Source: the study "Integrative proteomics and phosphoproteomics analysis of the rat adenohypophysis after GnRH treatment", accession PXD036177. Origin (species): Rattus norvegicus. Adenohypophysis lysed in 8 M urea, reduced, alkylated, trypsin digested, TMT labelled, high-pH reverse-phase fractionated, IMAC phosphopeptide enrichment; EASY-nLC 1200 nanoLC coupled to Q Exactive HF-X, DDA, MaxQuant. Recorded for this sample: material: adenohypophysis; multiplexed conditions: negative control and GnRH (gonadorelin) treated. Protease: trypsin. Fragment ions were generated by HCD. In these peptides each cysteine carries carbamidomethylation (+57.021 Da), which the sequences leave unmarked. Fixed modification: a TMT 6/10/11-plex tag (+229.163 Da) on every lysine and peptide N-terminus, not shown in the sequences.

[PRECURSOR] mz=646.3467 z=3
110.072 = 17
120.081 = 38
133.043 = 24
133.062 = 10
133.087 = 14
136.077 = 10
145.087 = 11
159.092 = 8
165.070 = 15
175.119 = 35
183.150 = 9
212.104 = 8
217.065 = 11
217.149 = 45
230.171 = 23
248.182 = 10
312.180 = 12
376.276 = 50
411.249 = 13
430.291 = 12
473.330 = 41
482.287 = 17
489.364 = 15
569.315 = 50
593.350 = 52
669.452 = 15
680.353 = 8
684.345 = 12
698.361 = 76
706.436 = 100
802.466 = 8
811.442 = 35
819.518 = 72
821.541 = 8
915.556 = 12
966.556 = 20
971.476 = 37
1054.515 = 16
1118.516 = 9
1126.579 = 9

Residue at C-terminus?
Residue: arginine (R).

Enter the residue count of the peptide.
14 amino acid residues.

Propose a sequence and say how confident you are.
{"LSYLLM(ox)CLESAVHR": "99%"}

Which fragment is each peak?
110.07: imm. H
133.04: imm. C(cam)
136.08: imm. Y
175.12: y1
230.17: intact tag
312.18: y2
411.25: y3
430.29: b2
482.29: y4
569.32: y5
593.35: b3
680.35: y6-18
698.36: y6
706.44: b4
811.44: y7
819.52: b5
966.56: b6
971.48: y8
1054.52: y9-64
1118.52: y9
1126.58: b7